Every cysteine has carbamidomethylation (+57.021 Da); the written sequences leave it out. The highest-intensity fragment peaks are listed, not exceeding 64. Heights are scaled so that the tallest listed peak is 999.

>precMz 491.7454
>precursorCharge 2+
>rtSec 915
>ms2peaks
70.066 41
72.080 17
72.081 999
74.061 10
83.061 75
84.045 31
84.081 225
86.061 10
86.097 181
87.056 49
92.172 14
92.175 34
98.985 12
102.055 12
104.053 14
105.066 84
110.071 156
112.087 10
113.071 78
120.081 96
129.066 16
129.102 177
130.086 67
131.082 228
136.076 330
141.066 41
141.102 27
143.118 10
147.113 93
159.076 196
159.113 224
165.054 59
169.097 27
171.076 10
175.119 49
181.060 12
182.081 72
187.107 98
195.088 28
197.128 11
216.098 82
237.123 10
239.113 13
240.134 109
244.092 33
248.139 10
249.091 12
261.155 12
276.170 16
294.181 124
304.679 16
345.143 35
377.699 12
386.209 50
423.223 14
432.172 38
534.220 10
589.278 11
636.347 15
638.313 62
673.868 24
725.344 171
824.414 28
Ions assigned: 147.113 y1+ +K, 294.181 y2+ +F, 423.223 y3+ +E, 638.313 y5+ +TN, 725.344 y6+ +S, 824.414 y7+ +V, 159.076 b2+ +AS, 129.102 y1-H2O+, 130.086 y1-NH3+, 276.170 y2-H2O+, 141.066 b2-H2O+, 240.134 b3-H2O+, 131.082 a2+, 159.113 internal-SV-CO, 169.097 internal-SV-H2O, 187.107 internal-SV, 216.098 internal-TN, 244.092 internal-NE, 432.172 internal-STNE, 72.081 imm(V), 74.061 imm(T), 84.045 imm(E-H2O), 84.081 imm(K-NH3), 87.056 imm(N), 102.055 imm(E), 120.081 imm(F)
Candidate peptides:
1) ASVSTNEFK (99%)
Modifications: none | Molecular formula: C42H67N11O16 | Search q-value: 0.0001

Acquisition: The sample originates from Aliivibrio salmonicida LFI1238. Recorded for this sample: strain: LFI1238; medium: minimal medium with 1% beta-chitin as sole carbon source; time: mid-exponential phase. Enzyme used for proteolysis: trypsin. Instrument: Q Exactive; fragmentation: HCD.